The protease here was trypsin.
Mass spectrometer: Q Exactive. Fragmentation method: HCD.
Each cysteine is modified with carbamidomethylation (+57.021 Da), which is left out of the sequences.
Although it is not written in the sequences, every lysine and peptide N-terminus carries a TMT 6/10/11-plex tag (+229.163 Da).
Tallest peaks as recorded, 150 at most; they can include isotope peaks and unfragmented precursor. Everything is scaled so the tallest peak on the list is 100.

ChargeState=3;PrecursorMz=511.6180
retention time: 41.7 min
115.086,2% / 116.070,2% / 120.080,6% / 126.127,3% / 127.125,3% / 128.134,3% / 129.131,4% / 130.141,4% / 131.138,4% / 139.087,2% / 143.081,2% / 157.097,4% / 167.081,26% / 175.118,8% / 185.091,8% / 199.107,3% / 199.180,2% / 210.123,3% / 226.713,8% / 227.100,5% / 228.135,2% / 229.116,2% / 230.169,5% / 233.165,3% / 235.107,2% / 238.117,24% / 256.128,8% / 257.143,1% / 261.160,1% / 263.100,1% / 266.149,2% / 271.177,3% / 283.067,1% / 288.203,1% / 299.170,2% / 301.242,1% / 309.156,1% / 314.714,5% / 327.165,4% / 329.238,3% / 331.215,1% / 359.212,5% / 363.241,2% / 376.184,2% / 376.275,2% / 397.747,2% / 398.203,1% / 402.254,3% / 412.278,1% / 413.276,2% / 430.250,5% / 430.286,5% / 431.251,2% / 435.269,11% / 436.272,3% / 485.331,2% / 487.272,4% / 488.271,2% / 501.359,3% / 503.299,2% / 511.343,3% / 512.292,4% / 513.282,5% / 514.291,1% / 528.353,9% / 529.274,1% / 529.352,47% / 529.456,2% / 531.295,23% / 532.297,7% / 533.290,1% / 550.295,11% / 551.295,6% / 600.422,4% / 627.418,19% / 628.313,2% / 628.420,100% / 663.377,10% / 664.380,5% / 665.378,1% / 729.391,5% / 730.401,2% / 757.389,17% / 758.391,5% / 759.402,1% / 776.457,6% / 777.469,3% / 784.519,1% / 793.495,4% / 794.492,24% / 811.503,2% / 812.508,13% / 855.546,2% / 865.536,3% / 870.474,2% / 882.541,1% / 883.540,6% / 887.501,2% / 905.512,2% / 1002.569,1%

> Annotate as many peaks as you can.
ion	m/z
y1 +R	175.118
y2 +I	288.203
y3 +F	435.269
y4 +D	550.295
y5 +L	663.377
y6 +L	776.457
y7 +E	905.512
y8 +P	1002.569
b1 +E	359.212
b2 +A	430.250
b3 +T	531.295
b5 +PE	757.389
b6 +L	870.474
y2-17	271.177
y7-18	887.501
b3-18	513.282
a1	331.215
a2	402.254
a3	503.299
a5	729.391
int LDF	376.184
F immonium	120.080
cleaved tag	230.169
reporter ion	126.127
reporter ion	127.125
reporter ion	128.134
reporter ion	129.131
reporter ion	130.141
reporter ion	131.138
b2+i	431.251
y3+i	436.272
b3-18+i	514.291
b3+i	532.297
y4+i	551.295
y5+i	664.380
y5+2i	665.378
a5+i	730.401
b5+i	758.391
b5+2i	759.402
y6+i	777.469

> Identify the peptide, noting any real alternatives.
EATPELLDFIR - confident, 99%

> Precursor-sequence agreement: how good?
The calculated m/z comes out at 511.6222, for an error of -8.3 ppm.

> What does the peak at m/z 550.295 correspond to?
The peak at m/z 550.295 is y4: the last 4 residues (DFIR), charge 1+.

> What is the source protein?
Phosphomannomutase (PMM, O80840), residues 24 to 34 (other genes whose proteins hold it: 1).